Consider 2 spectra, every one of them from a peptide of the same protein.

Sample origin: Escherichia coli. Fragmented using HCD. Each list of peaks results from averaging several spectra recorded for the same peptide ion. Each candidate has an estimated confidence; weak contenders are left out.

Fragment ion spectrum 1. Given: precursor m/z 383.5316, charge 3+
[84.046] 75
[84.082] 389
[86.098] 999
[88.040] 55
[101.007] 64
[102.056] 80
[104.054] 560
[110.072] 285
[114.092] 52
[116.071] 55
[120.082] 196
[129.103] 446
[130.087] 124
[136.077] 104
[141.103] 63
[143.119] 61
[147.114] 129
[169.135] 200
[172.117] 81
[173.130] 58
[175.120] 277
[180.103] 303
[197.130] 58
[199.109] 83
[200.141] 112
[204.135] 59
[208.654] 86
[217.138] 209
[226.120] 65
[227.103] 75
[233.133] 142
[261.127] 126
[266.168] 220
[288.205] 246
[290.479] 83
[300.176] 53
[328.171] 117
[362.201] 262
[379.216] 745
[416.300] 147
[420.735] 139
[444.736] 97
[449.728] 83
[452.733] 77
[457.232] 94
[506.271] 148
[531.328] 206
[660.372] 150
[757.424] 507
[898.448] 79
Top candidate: M(+15.99)LMPEDKIR - 0.90 / MLM(+15.99)PEDKIR - 0.05
Localization is not certain.
Assignments for the leading candidate:
  86.098 Imm-L/I
  379.216 y6++
  104.054 Imm-M
  757.424 y6
  84.082 Imm-K-NH3
  175.120 y1
  362.201 precursor-CH4SO+++
  288.205 y2
  266.168 y4++
  531.328 y4
  660.372 y5
  416.300 y3
  233.133 a2
  261.127 b2
  328.171 b3-CH4SO
  200.141 y3-NH3++
  444.736 y7++
  208.654 y3++
  199.109 PE-CO internal
  102.056 Imm-E
  84.046 Imm-E-H2O
  227.103 PE internal
  197.130 b2-CH4SO
  88.040 Imm-D

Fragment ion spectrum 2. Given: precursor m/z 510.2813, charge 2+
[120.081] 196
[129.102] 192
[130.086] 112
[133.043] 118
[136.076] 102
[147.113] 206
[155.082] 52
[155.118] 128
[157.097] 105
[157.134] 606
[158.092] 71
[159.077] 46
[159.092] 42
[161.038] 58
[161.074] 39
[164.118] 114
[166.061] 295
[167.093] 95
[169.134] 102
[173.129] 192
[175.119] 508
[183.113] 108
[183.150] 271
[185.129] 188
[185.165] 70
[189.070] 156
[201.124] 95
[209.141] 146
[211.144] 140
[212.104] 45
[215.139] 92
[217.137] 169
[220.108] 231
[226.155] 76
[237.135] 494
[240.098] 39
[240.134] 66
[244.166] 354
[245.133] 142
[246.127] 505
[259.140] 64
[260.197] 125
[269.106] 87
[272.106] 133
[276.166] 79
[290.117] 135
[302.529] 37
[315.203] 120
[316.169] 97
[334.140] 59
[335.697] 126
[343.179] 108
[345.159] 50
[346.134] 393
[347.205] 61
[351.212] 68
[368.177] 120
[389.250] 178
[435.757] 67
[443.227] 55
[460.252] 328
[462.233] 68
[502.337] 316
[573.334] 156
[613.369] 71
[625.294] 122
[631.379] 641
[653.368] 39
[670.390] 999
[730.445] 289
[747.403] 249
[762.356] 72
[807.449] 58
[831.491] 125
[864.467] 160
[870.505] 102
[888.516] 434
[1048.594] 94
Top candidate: MGTVELLTR - 0.99
Assignments:
  631.379 y5
  175.119 y1
  888.516 y8
  502.337 y4
  730.445 y6
  389.250 y3
  189.070 b2
  290.117 b3
  272.106 b3-H2O
  831.491 y7
  870.505 y8-H2O
  276.166 y2
  613.369 y5-H2O
  158.092 y1-NH3
  435.757 y8-H2O++
  259.140 y2-NH3
  161.074 a2

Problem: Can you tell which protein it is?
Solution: RNA polymerase sigma factor RpoD (rpoD, P00579).

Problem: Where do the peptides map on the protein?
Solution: MGTVELLTR (105-113), MLMPEDKIR (487-495).

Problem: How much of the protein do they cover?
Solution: 3% of the protein: 18 of 613 residues.